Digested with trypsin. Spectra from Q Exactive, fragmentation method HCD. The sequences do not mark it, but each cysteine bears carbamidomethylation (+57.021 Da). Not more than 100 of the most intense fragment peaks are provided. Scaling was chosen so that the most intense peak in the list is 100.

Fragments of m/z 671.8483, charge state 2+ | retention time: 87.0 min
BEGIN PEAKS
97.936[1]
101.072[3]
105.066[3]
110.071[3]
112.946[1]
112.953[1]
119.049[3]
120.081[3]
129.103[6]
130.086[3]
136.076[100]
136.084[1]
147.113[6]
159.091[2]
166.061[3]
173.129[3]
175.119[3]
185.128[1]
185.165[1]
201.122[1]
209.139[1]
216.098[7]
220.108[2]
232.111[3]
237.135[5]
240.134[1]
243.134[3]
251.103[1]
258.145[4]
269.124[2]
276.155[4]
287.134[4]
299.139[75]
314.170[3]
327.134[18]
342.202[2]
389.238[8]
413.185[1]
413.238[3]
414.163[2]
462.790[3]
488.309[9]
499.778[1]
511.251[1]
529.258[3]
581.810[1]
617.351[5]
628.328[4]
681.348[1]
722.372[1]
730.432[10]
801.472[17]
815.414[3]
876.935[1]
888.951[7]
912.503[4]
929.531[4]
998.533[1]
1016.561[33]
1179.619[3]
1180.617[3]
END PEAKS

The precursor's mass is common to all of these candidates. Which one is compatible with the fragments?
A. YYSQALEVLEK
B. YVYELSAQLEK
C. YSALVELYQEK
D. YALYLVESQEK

(A)

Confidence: 99%
Assigned peaks:
147.113: y1
276.155: y2
389.238: y3
488.309: y4
617.351: y5
730.432: y6
801.472: y7
929.531: y8
1016.561: y9
1179.619: y10
327.134: b2
414.163: b3
129.103: y1-H2O
130.086: y1-NH3
258.145: y2-H2O
912.503: y8-NH3
499.778: y9-H2O++
299.139: a2
185.128: internal AL
216.098: internal SQ
243.134: internal LE
251.103: internal YS
269.124: internal SQA-H2O
287.134: internal SQA
314.170: internal ALE
342.202: internal LEV
413.238: internal ALEV
101.072: immonium Q
136.076: immonium Y
1180.617: y10 isotope